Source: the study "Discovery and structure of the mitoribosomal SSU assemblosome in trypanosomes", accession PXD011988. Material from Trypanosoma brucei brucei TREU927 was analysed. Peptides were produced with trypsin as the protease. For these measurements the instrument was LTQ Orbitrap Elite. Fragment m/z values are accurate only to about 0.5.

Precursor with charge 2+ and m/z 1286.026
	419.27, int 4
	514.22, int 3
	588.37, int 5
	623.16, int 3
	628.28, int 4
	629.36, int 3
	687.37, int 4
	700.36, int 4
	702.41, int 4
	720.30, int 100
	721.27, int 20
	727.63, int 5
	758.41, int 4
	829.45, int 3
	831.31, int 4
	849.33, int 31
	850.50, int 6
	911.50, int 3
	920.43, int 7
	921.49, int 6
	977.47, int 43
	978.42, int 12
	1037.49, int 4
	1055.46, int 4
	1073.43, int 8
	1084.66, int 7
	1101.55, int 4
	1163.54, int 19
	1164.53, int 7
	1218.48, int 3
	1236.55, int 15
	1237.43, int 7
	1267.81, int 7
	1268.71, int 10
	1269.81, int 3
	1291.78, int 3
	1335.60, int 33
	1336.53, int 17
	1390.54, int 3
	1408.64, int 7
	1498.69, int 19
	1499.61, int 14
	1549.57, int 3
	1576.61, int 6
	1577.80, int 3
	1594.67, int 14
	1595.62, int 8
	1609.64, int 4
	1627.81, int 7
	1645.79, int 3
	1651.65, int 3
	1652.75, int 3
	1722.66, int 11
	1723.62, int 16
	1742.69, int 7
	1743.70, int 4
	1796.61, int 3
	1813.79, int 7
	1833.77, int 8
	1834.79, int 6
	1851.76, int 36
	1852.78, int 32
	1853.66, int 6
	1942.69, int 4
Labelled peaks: 419.27 is y3, 629.36 is b6, 702.41 is y6-H2O, 720.30 is y6, 721.27 is y6 isotope, 758.41 is b7, 829.45 is b8, 831.31 is y7-H2O, 849.33 is y7, 850.50 is y7 isotope, 920.43 is y8, 977.47 is y9, 978.42 is y9 isotope, 1055.46 is b10-H2O, 1073.43 is b10, 1163.54 is y10, 1164.53 is y10 isotope, 1218.48 is b11-H2O, 1236.55 is b11, 1237.43 is b11 isotope, 1335.60 is y12, 1336.53 is y12 isotope, 1390.54 is b13-H2O, 1408.64 is b13, 1498.69 is y13, 1499.61 is y13 isotope, 1576.61 is b14-H2O, 1577.80 is b14-H2O isotope, 1594.67 is b14, 1595.62 is b14 isotope, 1609.64 is y14-H2O, 1627.81 is y14, 1651.65 is b15, 1652.75 is b15 isotope, 1722.66 is b16, 1742.69 is y15, 1743.70 is y15 isotope, 1813.79 is y16, 1833.77 is b17-H2O, 1834.79 is b17-H2O isotope, 1851.76 is b17, 1852.78 is b17 isotope, 1942.69 is y17
First choice: AEDALEEADEYGDWGAEPGFEDR
How sure: 99%
Alternatives: n/a
Modifications: none
Elemental formula: C110H151N27O45
Calculated monoisotopic mass: 2570.0357 Da
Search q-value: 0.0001
Source protein: RESC1/2 CYTH-like domain-containing protein (28H13.250, Q586X1)
Measured neutral mass: 2570.037 Da
Stretches of unproven order: A1-E6, G12-D13, P18-F20, E21-R23